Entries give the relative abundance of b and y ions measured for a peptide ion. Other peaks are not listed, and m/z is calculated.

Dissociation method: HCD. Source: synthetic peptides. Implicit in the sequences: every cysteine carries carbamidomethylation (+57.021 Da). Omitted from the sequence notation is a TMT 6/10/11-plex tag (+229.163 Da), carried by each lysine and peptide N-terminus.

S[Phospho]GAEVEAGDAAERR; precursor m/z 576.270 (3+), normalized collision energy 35
166.114 , 55 = y2 2+
175.119 , 21 = y1
266.154 , 2 = y4 2+
301.672 , 100 = y5 2+
331.220 , 6 = y2
359.186 , 5 = y6 2+
387.696 , 6 = y7 2+
397.169 , 7 = b1
423.215 , 47 = y8 2+
454.190 , 1 = b2
460.263 , 2 = y3
487.736 , 5 = y9 2+
525.227 , 8 = b3
531.300 , 4 = y4
537.270 , 20 = y10 2+
601.792 , 4 = y11 2+
602.337 , 8 = y5
637.310 , 3 = y12 2+
654.270 , 27 = b4
665.821 , 14 = y13 2+
717.364 , 2 = y6
753.338 , 14 = b5
774.385 , 5 = y7
776.846 , 4 = b13 2+
845.422 , 4 = y8
882.381 , 10 = b6
953.418 , 1 = b7
974.465 , 2 = y9
1125.466 , 6 = b9
1396.583 , 2 = b12

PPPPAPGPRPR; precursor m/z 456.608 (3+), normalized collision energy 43
175.119 , 55 = y1
263.166 , 5 = y4 2+
272.172 , 15 = y2
327.223 , 100 = b1
340.204 , 34 = y6 2+
472.775 , 38 = y9 2+
521.301 , 18 = y10 2+
582.347 , 6 = y5
679.400 , 34 = y6
689.418 , 12 = b5
750.437 , 7 = y7
847.490 , 24 = y8
944.542 , 21 = y9
1041.595 , 22 = y10

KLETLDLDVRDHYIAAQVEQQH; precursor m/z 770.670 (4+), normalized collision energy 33
156.077 , 98 = y1
284.135 , 6 = y2
294.218 , 2 = b1 2+
412.194 , 5 = y3
415.281 , 10 = b3 2+
465.805 , 7 = b4 2+
522.347 , 5 = b5 2+
541.237 , 5 = y4
579.860 , 23 = b6 2+
586.345 , 7 = b11 3+
587.428 , 2 = b1
632.031 , 7 = b12 3+
636.402 , 4 = b7 2+
640.305 , 5 = y5
686.386 , 25 = b13 3+
693.916 , 71 = b8 2+
724.081 , 24 = b14 3+
747.760 , 35 = b15 3+
771.439 , 100 = b16 3+
814.125 , 46 = b17 3+
839.401 , 5 = y7
847.148 , 8 = b18 3+
847.424 , 29 = y14 2+
890.162 , 14 = b19 3+
910.438 , 5 = y8
932.848 , 7 = b20 3+
947.544 , 5 = b12 2+
975.534 , 7 = b21 3+
1029.075 , 5 = b13 2+
1085.617 , 4 = b14 2+
1121.136 , 5 = b15 2+
1156.654 , 8 = b16 2+
1158.714 , 2 = b6
1220.684 , 4 = b17 2+
1386.824 , 4 = b8

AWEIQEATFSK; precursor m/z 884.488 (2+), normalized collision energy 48
301.207 , 100 = b1
376.276 , 14 = y1
463.308 , 14 = y2
487.287 , 39 = b2
610.376 , 5 = y3
616.329 , 60 = b3
711.424 , 4 = y4
729.413 , 12 = b4
782.461 , 2 = y5
857.472 , 6 = b5
911.504 , 1 = y6
986.514 , 3 = b6
1057.552 , 1 = b7

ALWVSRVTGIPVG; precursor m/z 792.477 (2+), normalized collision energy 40
175.108 , 13 = y2
272.160 , 58 = y3
301.207 , 80 = b1
414.291 , 62 = b2
471.790 , 32 = b6 2+
571.848 , 8 = b8 2+
600.371 , 100 = b3
656.901 , 23 = b10 2+
699.439 , 40 = b4
705.427 , 18 = b11 2+
786.471 , 14 = b5
885.515 , 15 = y9
984.584 , 12 = y10
1170.663 , 21 = y11
1199.710 , 25 = b9
1283.747 , 22 = y12
1312.794 , 12 = b10

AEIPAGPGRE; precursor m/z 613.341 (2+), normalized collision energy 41
301.207 , 22 = b1
430.250 , 100 = b2
458.236 , 5 = y4
515.257 , 7 = y5
543.334 , 73 = b3
586.294 , 5 = y6
640.387 , 8 = b4
683.347 , 56 = y7
711.424 , 21 = b5
768.445 , 38 = b6
796.431 , 32 = y8
925.474 , 14 = y9

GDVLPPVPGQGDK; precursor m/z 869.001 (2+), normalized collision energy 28
376.276 , 25 = y1
402.219 , 21 = b2
501.287 , 29 = b3
562.319 , 29 = y9 2+
614.371 , 100 = b4
711.424 , 8 = b5
830.457 , 54 = y6
907.545 , 25 = b7
1026.578 , 8 = y8
1123.631 , 71 = y9
1236.715 , 4 = y10
1361.726 , 4 = b12

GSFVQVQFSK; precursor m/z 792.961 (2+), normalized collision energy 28
287.192 , 18 = b1
374.224 , 27 = b2
376.276 , 45 = y1
463.308 , 53 = y2
521.292 , 57 = b3
610.376 , 72 = y3
620.361 , 87 = b4
738.435 , 100 = y4
748.419 , 100 = b5
837.503 , 67 = y5
847.488 , 73 = b6
965.562 , 62 = y6
975.546 , 44 = b7
1064.630 , 22 = y7
1122.615 , 26 = b8
1209.646 , 15 = b9
1211.699 , 17 = y8
1298.731 , 7 = y9